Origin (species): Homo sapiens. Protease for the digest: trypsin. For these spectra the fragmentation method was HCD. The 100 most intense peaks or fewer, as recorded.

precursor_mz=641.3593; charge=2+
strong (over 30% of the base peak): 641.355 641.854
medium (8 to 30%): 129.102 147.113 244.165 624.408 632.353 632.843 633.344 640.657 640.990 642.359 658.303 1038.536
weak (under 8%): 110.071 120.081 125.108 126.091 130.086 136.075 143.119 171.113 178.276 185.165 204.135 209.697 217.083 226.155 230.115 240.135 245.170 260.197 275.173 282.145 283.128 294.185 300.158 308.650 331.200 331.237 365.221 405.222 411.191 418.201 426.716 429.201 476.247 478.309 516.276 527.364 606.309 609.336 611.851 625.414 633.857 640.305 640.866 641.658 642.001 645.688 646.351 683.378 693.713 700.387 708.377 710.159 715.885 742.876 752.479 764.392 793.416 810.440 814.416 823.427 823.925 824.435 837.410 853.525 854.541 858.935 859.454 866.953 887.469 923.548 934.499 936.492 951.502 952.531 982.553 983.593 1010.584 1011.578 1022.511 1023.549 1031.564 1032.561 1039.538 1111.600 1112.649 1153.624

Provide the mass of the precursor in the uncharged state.
1280.704 Da, obtained as 2 × (m/z − 1.00728).

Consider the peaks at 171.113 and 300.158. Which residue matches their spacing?
That is a gap of 129.045, so it matches glutamate (E) (residue mass 129.043).

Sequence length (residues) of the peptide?
Peptide length = 11 residues.

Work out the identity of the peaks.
[(129.102, "y1-H2O"), (130.086, "y1-NH3"), (143.119, "a1"), (147.113, "y1"), (171.113, "b1"), (230.115, "int(TQ)"), (260.197, "y2"), (282.145, "b2-H2O"), (283.128, "b2-NH3"), (294.185, "int(PPV)"), (300.158, "b2"), (331.237, "y3"), (365.221, "int(PPVA)"), (411.191, "b3-H2O"), (418.201, "b7-NH3++"), (426.716, "b7++"), (429.201, "b3"), (476.247, "b8++"), (527.364, "y5"), (624.408, "y6"), (625.414, "y6 iso1"), (632.353, "precursor-H2O++"), (632.843, "precursor-NH3++"), (633.344, "precursor-NH3++ iso1"), (641.355, "precursor++"), (641.854, "precursor++ iso1"), (642.359, "precursor++ iso2"), (658.303, "b5"), (752.479, "y7"), (853.525, "y8"), (951.502, "b8"), (982.553, "y9"), (1022.511, "b9"), (1111.600, "y10")]

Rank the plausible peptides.
- [+42.0106]-KEETQPPVALK (very high)